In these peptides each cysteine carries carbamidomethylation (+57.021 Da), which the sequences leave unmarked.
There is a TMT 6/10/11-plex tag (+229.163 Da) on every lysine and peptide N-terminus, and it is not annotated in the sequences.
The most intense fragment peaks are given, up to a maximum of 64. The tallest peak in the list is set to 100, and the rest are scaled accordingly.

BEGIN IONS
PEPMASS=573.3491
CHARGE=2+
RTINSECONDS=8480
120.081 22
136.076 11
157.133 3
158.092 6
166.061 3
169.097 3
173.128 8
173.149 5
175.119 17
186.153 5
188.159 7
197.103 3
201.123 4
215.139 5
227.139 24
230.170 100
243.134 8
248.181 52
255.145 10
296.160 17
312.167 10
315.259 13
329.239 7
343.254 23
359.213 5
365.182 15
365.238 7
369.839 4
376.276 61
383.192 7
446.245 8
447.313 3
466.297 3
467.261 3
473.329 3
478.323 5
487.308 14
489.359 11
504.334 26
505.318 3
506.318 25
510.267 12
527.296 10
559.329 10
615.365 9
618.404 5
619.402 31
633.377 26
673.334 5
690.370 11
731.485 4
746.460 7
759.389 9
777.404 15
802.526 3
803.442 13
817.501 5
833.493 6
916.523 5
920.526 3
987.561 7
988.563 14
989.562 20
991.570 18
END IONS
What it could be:
1. LYLPTGPR (highly likely)
Mods: only the fixed ones; Share of listed intensity explained: 36%; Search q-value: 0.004; Protein match: Cyclin-dependent kinase inhibitor 1 (CDKN1A, P38936); Residues: 76-83; Organism: Homo sapiens; Residues the ladder does not order: P4-T5, G6-P7
Peak identities: 136.076 = imm(Y), 158.092 = y1-NH3, 175.119 = y1, 230.170 = cleaved tag, 255.145 = y2-NH3, 312.167 = y3-NH3, 315.259 = a1, 343.254 = b1, 478.323 = a2, 506.318 = b2, 510.267 = y5-NH3, 527.296 = y5, 619.402 = b3, 803.442 = y7, 817.501 = b5

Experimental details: The sample was taken from Homo sapiens. Conditions of this sample: material: lung tissue; clinical group: never-smoker lung adenocarcinoma without EGFR or ALK alteration; extract: tryptic peptides, high-pH reversed-phase fraction, global proteome; fraction: 22. Digestion of the proteins employed trypsin. Acquired on Q Exactive with HCD.